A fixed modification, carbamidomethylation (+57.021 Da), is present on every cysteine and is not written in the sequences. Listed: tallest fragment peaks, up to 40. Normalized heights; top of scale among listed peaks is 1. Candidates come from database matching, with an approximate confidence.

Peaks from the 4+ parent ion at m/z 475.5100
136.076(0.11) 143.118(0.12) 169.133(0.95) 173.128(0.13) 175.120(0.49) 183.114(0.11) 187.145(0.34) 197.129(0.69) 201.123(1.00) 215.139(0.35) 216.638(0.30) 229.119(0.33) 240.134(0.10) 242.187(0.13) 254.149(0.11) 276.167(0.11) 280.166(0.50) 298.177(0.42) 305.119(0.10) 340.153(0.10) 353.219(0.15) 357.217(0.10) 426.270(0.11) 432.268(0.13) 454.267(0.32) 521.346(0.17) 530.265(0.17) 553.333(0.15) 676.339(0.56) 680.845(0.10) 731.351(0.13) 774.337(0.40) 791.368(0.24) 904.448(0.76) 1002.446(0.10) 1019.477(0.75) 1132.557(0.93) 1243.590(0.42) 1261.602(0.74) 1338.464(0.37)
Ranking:
1) IKPVTVELDLDEDRTR | 99%
PTMs: none | Calculated mass: 1898.0109 Da | Precursor error: -0.0 ppm | Share of listed intensity explained: 81% | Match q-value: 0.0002 | From protein: Septin-type G domain-containing protein (BJF96_g4810, A0A2J8DL80) | Organism: Verticillium dahliae | Measured neutral mass: 1898.011 Da | Stretches of unproven order: I1-K2, P3-T5, E12-D13
What each peak is: internal-VT (201.123), internal-PV-CO (169.133), y9 (1132.557), y7 (904.448), y8 (1019.477), y10 (1261.602), internal-PV (197.129), y5 (676.339), internal-PVT-H2O (280.166), y1 (175.120), y10-H2O (1243.590), internal-PVT (298.177), y6-NH3 (774.337), internal-VE (229.119), y3++ (216.638), y6 (791.368), y4-NH3 (530.265), b5-H2O (521.346), b2 (242.187), internal-VT-CO (173.128), y3 (432.268), internal-KPVT (426.270), internal-VT-H2O (183.114), y2 (276.167), y11++ (680.845), y8-NH3 (1002.446)

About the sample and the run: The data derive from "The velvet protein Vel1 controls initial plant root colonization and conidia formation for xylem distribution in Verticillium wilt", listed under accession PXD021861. The sample derives from Verticillium dahliae JR2. Recorded for this sample: strain: JR2; material: mycelium; medium: potato dextrose medium; time: 72 h growth; extract: GFP-Trap affinity pull-down. The protease here was trypsin. Acquisition was done on Q Exactive HF. Fragment m/z values are singly charged equivalents where a charge could be assigned, and as recorded otherwise.